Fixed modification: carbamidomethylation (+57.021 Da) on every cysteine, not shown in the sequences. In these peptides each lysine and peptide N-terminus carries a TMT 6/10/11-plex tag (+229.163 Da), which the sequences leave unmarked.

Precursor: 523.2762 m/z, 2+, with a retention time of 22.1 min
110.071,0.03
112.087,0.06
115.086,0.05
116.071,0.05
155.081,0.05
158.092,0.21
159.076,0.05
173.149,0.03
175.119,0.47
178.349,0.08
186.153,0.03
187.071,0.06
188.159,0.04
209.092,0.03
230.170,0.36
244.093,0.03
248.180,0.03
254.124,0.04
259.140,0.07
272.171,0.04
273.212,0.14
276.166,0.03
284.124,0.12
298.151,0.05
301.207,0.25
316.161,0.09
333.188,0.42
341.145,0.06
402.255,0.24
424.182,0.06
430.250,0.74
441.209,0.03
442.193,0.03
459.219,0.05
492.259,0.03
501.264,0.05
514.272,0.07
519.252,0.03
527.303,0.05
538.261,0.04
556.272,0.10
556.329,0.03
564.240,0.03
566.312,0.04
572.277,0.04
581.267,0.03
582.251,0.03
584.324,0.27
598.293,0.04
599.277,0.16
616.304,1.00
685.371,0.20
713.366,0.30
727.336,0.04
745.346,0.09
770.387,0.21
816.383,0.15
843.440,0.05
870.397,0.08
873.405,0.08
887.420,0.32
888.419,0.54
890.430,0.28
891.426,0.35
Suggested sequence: AEPGEGTR
Estimated confidence: confident, 99%
Alternatives: nothing close
Modifications: only the fixed ones
Theoretical neutral mass: 1044.5403 Da
Precursor error: -2.3 ppm
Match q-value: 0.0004
Protein's organism: Homo sapiens
Fragment annotation:
616.304,y6
430.250,b2
175.119,y1
333.188,y3
230.170,intact tag
713.366,b5
584.324,b4
301.207,b1
402.255,a2
770.387,b6
158.092,y1-NH3
685.371,a5
599.277,y6-NH3
273.212,a1
284.124,int EPG
316.161,y3-NH3
745.346,y7
259.140,y2-NH3
514.272,precursor-H2O++
341.145,int PGEG
187.071,int GE
112.087,Imm-R-NH3
527.303,b3
155.081,int PG
159.076,int GT
727.336,y7-H2O
598.293,y6-H2O
566.312,b4-H2O
519.252,y5
556.329,a4
442.193,int PGEGT
276.166,y2
244.093,int GEG

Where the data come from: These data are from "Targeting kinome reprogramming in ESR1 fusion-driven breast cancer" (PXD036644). Organisms in this study: Homo sapiens and Mus musculus. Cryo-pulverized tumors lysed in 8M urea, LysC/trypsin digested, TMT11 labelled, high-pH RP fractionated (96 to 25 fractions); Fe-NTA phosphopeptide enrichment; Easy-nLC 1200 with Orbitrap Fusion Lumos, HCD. Sample conditions: material: patient-derived xenograft tumor; clinical group: ER-positive breast cancer; fraction: 04. The enzyme used for digestion was trypsin. How were the ions fragmented? By HCD.